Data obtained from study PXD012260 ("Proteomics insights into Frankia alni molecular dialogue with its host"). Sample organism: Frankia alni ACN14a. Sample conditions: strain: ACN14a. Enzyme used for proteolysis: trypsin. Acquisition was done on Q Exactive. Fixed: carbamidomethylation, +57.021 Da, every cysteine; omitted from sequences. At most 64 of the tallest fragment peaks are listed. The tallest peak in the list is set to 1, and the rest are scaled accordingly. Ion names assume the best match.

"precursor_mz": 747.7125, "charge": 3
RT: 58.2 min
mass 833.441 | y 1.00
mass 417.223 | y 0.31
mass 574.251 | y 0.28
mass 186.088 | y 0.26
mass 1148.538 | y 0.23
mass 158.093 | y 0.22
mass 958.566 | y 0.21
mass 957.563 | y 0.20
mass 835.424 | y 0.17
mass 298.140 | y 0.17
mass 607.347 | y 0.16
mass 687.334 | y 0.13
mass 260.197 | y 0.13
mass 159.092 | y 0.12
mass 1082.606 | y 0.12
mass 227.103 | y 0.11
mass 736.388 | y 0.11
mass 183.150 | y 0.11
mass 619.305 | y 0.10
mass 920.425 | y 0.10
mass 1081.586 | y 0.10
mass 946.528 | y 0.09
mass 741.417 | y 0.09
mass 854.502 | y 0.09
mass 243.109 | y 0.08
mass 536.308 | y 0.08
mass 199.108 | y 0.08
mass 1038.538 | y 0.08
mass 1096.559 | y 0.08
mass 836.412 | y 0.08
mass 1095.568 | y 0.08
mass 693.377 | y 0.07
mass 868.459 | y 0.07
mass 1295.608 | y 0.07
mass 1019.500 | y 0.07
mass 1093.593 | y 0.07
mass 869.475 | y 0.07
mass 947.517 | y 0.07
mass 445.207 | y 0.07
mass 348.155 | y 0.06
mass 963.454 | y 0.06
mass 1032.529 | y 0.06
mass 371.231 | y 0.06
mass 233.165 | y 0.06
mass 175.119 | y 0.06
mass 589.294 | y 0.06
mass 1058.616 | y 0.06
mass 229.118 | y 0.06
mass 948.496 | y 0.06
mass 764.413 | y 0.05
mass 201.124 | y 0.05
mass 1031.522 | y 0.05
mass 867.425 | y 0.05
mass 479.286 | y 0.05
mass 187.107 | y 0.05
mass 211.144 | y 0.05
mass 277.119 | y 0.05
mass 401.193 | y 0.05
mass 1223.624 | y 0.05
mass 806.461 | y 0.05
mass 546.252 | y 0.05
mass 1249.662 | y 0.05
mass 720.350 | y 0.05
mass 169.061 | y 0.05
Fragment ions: 260.197 [y(2)] | 536.308 [y(4)] | 607.347 [y(5)] | 736.388 [y(6)] | 833.441 [y(7)] | 417.223 [y(7)++] | 946.528 [y(8)] | 1093.593 [y(9)] | 186.088 [b(2)] | 243.109 [b(3)] | 920.425 [b(8)] | 1019.500 [b(9)] | 1148.538 [b(10)] | 1295.608 [b(11)] | 371.231 [y(3)-H2O] | 169.061 [b(2)-NH3] | 158.093 [a(2)] | 183.150 [internal-LP-CO] | 199.108 [internal-PE-CO] | 201.124 [internal-VE-CO] | 211.144 [internal-LP] | 227.103 [internal-PE] | 229.118 [internal-VE] | 277.119 [internal-EF] | 298.140 [internal-PEA] | 348.155 [internal-EAF] | 445.207 [internal-PEAF] | 574.251 [internal-PEAFE] | 687.334 [internal-PEAFEI] | 159.092 [immonium W]
Candidate: NAGWTFKDVEFLPEAFEIK (99%)
Formula: C107H153N23O30
Theoretical neutral mass: 2240.1154 Da
Mass error: +0.1 ppm
Explained intensity: 63%
Cleavages seen: 11 of 18
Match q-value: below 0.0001
Neutral mass: 2240.116 Da
Looks chimeric with: GEVKDVLLLDVTPLSLGIETK (3+, m/z 747.10): 741.417 [b(7)] | 854.502 [b(8)] | 957.563 [y(9)] | 1058.616 [y(10)] | 1082.606 [b(10)]